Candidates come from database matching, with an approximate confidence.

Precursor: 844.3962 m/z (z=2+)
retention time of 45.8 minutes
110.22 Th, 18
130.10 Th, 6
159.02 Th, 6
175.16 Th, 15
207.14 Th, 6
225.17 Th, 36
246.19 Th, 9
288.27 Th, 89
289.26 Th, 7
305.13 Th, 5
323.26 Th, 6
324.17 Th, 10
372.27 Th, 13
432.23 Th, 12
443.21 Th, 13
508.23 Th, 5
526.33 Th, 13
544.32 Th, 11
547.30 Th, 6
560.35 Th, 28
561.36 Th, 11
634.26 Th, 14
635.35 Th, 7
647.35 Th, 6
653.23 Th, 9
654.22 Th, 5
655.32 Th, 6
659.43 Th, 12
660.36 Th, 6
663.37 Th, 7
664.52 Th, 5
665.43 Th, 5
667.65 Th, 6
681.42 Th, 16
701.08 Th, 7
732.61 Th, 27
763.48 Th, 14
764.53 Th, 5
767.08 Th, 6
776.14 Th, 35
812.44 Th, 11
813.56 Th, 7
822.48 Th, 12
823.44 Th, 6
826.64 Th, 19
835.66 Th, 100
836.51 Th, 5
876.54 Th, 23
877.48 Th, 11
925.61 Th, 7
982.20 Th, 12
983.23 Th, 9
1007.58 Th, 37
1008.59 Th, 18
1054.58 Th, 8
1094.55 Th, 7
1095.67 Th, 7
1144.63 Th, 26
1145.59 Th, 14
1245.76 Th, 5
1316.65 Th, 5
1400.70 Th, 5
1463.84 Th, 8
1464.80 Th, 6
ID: HSFATHMLESSGDLR - 0.99
Modifications: none; Calculated mass: 1686.7784 Da; Error: -0.3 ppm; Bonds covered: 12 of 14; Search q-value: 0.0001; Precursor neutral mass: 1686.778 Da
Peak identities:
110.22 Th, 18 "n/a"
130.10 Th, 6 "n/a"
159.02 Th, 6 "n/a"
175.16 Th, 15 "y1"
207.14 Th, 6 "b2-H2O"
225.17 Th, 36 "b2"
246.19 Th, 9 "n/a"
288.27 Th, 89 "y2"
289.26 Th, 7 "n/a"
305.13 Th, 5 "n/a"
323.26 Th, 6 "n/a"
324.17 Th, 10 "n/a"
372.27 Th, 13 "b3"
432.23 Th, 12 "n/a"
443.21 Th, 13 "b4"
508.23 Th, 5 "n/a"
526.33 Th, 13 "b5-H2O"
544.32 Th, 11 "b5"
547.30 Th, 6 "y5"
560.35 Th, 28 "n/a"
561.36 Th, 11 "n/a"
634.26 Th, 14 "y6"
635.35 Th, 7 "y6 M+1"
647.35 Th, 6 "n/a"
653.23 Th, 9 "n/a"
654.22 Th, 5 "n/a"
655.32 Th, 6 "n/a"
659.43 Th, 12 "n/a"
660.36 Th, 6 "n/a"
663.37 Th, 7 "b6-H2O"
664.52 Th, 5 "n/a"
665.43 Th, 5 "n/a"
667.65 Th, 6 "n/a"
681.42 Th, 16 "b6"
701.08 Th, 7 "n/a"
732.61 Th, 27 "y13²⁺"
763.48 Th, 14 "y7"
764.53 Th, 5 "y7 M+1"
767.08 Th, 6 "y14-H2O²⁺"
776.14 Th, 35 "y14²⁺"
812.44 Th, 11 "b7"
813.56 Th, 7 "b7 M+1"
822.48 Th, 12 "n/a"
823.44 Th, 6 "n/a"
826.64 Th, 19 "n/a"
835.66 Th, 100 "prec-H2O²⁺"
836.51 Th, 5 "n/a"
876.54 Th, 23 "y8"
877.48 Th, 11 "y8 M+1"
925.61 Th, 7 "b8"
982.20 Th, 12 "n/a"
983.23 Th, 9 "n/a"
1007.58 Th, 37 "y9"
1008.59 Th, 18 "y9 M+1"
1054.58 Th, 8 "b9"
1094.55 Th, 7 "n/a"
1095.67 Th, 7 "n/a"
1144.63 Th, 26 "y10"
1145.59 Th, 14 "y10 M+1"
1245.76 Th, 5 "y11"
1316.65 Th, 5 "y12"
1400.70 Th, 5 "b13"
1463.84 Th, 8 "y13"
1464.80 Th, 6 "y13 M+1"

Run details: Enzymatic digestion was performed using trypsin. Instrument used: Orbitrap Fusion. Fragmentation used: HCD. Expect fragment mass errors of up to 0.5 m/z.